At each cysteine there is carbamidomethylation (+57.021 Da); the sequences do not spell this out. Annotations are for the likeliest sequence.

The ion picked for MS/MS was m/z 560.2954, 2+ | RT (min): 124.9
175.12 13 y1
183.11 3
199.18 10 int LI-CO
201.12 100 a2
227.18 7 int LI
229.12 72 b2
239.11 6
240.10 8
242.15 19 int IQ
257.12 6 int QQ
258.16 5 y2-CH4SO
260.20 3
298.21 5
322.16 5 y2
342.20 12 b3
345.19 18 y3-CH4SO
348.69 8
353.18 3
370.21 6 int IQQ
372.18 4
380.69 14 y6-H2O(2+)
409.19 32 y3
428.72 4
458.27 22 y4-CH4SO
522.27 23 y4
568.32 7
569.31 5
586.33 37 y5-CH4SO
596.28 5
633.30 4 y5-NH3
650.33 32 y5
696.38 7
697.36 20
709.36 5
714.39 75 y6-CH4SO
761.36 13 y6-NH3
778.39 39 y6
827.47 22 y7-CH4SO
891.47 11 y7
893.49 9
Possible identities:
- DLIQQLSM[Oxidation]R | 99%
Formula: C46H82N14O16S
Theoretical neutral mass: 1118.5754 Da
Precursor error: +0.8 ppm
Bonds covered: 7 of 8
Neutral mass: 1118.576 Da

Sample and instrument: The origin of the sample is Pseudomonas aeruginosa PAO1. Proteomic study of how zinc availability affects Pseudomonas aeruginosa, comparing cultures grown in M9 minimal medium with or without 14.2 µM added Zn2+. Strain MPAO1 and a cntM knockout unable to make the zinc-complexing metabolite pseudopaline were used, with biological triplicates analysed by both DDA and DIA. Experimental condition: material: cells; medium: M9 minimal medium; time: 16 h (mid-log phase). The peptides come from proteins digested with trypsin. MS used: Q Exactive.